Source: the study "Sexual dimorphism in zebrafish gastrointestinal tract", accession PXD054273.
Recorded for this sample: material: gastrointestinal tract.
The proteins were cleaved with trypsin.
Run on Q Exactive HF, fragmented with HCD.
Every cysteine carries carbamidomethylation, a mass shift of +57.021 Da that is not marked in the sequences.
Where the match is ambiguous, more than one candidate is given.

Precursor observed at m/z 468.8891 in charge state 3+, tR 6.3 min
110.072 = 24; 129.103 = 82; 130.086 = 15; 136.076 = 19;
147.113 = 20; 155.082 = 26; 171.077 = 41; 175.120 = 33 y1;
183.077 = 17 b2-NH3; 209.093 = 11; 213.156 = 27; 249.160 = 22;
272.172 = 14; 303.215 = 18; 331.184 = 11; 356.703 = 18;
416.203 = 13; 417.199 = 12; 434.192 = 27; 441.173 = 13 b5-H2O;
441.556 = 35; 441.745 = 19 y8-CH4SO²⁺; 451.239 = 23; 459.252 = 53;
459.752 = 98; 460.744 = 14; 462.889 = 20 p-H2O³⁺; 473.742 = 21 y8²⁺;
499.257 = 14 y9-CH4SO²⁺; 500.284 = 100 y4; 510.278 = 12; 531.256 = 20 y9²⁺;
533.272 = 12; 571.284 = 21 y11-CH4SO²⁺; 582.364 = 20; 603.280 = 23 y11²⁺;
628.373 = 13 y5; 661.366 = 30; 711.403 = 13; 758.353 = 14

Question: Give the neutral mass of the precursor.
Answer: (m/z − 1.00728) × 3 = 1403.645 Da.

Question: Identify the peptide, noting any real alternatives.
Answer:
#1 QAGSDGNM[+15.9949]KPVER - confident

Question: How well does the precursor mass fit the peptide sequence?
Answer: Calculated m/z: 468.8894; error: -0.6 ppm.

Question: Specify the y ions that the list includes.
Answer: y1, y4, y5, y8, y9 and y11.

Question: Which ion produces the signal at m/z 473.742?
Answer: Identity of m/z 473.742: y8²⁺ - the last 8 residues (GNMKPVER), charge 2+.

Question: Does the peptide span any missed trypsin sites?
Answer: No, none.